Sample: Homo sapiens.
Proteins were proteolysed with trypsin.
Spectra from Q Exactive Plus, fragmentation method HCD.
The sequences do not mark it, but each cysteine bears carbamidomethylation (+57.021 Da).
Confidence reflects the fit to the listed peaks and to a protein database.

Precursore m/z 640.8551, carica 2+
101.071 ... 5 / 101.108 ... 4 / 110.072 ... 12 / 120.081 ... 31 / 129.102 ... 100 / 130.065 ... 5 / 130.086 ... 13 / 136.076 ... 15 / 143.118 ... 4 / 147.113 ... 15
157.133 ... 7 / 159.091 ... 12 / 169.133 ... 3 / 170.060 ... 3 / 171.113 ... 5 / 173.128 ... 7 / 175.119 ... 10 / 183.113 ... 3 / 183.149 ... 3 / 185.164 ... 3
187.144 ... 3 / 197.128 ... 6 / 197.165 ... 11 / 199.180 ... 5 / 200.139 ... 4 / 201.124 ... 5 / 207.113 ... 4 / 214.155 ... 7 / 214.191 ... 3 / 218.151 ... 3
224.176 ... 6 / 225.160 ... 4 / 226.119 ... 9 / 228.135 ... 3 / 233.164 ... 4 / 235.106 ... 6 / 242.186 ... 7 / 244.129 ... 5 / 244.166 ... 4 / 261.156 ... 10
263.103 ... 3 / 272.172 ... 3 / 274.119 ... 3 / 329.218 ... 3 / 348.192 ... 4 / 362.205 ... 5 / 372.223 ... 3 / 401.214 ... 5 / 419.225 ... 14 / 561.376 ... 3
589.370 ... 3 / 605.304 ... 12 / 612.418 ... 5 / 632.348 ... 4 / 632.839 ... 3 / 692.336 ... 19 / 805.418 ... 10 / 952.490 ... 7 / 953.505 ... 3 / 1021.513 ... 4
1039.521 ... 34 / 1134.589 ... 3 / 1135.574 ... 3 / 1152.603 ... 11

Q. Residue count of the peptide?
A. Peptide length = 11 residues.

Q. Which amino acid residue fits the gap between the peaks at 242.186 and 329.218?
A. Gap 87.032: serine (S), residue mass 87.032.

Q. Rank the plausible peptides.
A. KLSFLSWGTNK
Match confidence: 99%

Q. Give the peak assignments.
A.
ion	m/z
y1-H2O	129.10
y9	1039.52
imm F	120.08
y6	692.34
y1	147.11
y4	419.23
y1-NH3	130.09
imm W	159.09
y5	605.30
y10	1152.60
y7	805.42
y2	261.16
int. LS-CO	173.13
b2	242.19
y8	952.49
b2-H2O	224.18
int. SF	235.11
y2-NH3	244.13
int. LS	201.12
y3	362.21
y4-H2O	401.21
a1	101.11
int. LSF	348.19
y9-H2O	1021.51
b2-NH3	225.16
int. SF-CO	207.11
b3	329.22
int. SW	274.12
int. LS-H2O	183.11
b5	589.37
b10	1134.59
a5	561.38
y10-NH3	1135.57
a2	214.19

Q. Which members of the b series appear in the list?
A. b2, b3, b5 and b10.

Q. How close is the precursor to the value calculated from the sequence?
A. Error +2.5 ppm vs. calculated m/z 640.8535.

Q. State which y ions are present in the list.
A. y1, y2, y3, y4, y5, y6, y7, y8, y9 and y10.